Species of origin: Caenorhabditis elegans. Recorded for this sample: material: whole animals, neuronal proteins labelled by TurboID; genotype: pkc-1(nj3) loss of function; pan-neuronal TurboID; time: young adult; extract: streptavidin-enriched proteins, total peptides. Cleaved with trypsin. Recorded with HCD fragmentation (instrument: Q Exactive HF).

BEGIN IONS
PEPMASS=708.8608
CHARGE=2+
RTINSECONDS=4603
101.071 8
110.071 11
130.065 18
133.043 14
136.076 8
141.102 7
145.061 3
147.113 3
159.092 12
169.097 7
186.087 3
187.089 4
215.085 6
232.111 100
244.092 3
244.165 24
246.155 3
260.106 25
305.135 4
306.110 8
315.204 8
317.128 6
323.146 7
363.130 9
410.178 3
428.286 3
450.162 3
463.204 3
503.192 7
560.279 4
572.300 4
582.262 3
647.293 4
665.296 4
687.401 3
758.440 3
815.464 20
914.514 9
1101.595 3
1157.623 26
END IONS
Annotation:
y1 +K: 147.113
y2 +P: 244.165
y3 +A: 315.204
y4 +L: 428.286
y7 +TSA: 687.401
y8 +A: 758.440
y9 +G: 815.464
y13: 1157.623
b2 +C[+57.0215]V: 260.106
b3 +G: 317.128
b5 +GE: 503.192
a1: 133.043
a2: 232.111
int(AP-CO): 141.102
int(AP): 169.097
int(GGE): 244.092
First choice: C[+57.0215]VGGEVGATSALAPK, 99%
Modifications: carbamidomethylation on C1
Chemical formula: C59H101N17O21S
Theoretical neutral mass: 1415.7079 Da
Precursor error: -0.6 ppm
Bond coverage: 10 of 14
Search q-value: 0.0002
From protein: Large ribosomal subunit protein uL11 (rpl-12, P61866)
Location: 17-31
Species: Caenorhabditis elegans